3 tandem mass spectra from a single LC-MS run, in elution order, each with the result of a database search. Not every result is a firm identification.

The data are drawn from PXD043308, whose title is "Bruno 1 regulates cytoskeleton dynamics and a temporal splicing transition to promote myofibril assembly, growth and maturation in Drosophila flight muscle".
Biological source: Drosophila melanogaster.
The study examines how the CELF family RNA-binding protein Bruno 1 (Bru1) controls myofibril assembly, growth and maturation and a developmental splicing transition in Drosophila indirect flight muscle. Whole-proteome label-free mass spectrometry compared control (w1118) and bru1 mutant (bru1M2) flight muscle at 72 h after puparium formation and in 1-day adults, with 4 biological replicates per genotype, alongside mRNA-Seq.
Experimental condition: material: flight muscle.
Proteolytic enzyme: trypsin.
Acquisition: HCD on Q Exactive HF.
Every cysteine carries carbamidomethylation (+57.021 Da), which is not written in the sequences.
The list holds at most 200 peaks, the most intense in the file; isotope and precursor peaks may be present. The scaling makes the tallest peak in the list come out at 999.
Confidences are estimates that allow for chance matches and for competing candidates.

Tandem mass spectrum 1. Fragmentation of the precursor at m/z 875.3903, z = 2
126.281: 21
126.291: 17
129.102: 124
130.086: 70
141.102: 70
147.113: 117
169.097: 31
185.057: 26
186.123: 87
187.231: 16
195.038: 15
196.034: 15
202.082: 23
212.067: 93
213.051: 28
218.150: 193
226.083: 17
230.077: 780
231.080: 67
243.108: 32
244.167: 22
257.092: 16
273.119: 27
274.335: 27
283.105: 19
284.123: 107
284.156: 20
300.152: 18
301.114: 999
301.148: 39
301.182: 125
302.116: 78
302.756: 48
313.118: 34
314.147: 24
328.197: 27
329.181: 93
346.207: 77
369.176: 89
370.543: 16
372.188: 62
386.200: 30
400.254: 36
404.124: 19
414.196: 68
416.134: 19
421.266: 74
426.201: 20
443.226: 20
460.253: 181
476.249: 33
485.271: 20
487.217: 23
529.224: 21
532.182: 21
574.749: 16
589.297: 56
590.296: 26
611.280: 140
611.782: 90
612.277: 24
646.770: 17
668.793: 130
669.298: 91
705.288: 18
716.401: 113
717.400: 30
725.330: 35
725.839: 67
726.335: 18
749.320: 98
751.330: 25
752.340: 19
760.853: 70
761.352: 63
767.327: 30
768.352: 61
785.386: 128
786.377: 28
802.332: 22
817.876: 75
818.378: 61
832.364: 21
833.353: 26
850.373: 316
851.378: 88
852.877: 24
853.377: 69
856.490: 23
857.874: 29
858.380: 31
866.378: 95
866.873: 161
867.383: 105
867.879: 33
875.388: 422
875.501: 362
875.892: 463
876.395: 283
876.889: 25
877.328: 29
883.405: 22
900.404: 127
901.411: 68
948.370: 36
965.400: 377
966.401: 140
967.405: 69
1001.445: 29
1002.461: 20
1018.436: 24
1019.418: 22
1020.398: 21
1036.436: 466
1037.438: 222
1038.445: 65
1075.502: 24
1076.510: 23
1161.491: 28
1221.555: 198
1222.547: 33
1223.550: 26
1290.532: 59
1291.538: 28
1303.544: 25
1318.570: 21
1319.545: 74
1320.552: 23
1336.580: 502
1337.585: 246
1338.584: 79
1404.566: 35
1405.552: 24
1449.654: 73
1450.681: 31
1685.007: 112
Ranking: unknown

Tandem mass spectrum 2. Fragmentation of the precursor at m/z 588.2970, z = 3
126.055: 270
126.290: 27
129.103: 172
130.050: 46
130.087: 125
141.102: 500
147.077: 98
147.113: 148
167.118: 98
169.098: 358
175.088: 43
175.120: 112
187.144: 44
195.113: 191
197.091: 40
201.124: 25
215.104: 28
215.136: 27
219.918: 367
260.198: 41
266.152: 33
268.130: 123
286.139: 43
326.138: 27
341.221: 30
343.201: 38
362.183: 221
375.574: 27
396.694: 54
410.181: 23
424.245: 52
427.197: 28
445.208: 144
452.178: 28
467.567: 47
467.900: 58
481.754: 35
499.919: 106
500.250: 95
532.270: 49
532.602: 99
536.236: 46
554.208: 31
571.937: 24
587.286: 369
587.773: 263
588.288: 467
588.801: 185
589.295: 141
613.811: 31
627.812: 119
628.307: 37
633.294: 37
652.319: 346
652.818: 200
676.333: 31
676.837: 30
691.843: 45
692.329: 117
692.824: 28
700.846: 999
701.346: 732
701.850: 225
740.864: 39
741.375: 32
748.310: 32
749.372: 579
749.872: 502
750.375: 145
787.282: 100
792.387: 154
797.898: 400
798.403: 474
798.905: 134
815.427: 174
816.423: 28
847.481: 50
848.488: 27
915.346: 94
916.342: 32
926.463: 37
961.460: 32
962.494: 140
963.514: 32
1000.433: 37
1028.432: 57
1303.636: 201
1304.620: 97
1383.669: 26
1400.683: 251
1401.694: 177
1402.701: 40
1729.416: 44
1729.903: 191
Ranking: unknown

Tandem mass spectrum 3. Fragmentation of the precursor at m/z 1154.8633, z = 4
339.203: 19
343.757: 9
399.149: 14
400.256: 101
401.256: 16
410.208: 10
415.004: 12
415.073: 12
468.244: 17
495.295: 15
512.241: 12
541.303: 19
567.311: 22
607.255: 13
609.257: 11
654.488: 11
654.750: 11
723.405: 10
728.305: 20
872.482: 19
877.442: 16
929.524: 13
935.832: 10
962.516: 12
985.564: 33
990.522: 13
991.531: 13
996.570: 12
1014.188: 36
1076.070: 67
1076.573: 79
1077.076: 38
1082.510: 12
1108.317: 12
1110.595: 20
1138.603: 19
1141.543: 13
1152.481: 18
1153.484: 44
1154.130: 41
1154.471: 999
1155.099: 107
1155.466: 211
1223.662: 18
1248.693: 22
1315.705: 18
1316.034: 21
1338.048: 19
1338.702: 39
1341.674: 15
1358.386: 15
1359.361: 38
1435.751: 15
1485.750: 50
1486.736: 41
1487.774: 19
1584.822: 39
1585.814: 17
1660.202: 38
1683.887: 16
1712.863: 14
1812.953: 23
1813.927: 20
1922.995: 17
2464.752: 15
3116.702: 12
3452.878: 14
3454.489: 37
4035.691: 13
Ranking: not identified